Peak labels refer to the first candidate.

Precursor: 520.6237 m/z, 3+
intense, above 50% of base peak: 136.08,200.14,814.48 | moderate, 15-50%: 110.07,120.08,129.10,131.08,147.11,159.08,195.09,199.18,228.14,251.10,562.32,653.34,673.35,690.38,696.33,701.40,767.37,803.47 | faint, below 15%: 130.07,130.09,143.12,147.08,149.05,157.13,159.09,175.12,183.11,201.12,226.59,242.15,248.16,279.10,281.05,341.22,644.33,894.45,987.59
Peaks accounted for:
- y1-18, 129.10
- y1-17, 130.09
- a2, 131.08
- y1, 147.11
- b2, 159.08
- y2, 248.16
- y5, 562.32
- b7, 644.33
- y6-17, 673.35
- y6, 690.38
- y13^2, 701.40
- y7, 803.47
- y9, 987.59
Sequence: SAVDSIALLQSNLTK (0.90)
Modified residues: none
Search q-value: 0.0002
Order not fixed by the main ion series: S1-A2, V3-I6, S11-L13

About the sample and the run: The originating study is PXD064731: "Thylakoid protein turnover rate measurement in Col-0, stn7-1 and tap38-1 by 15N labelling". Species: Arabidopsis thaliana. The sample: strain: Col-0; genotype: wild type; treatment: 15N metabolic labelling. Proteins were digested with trypsin. The peptide ions were fragmented by HCD; the mass spectrometer was Orbitrap Exploris 240.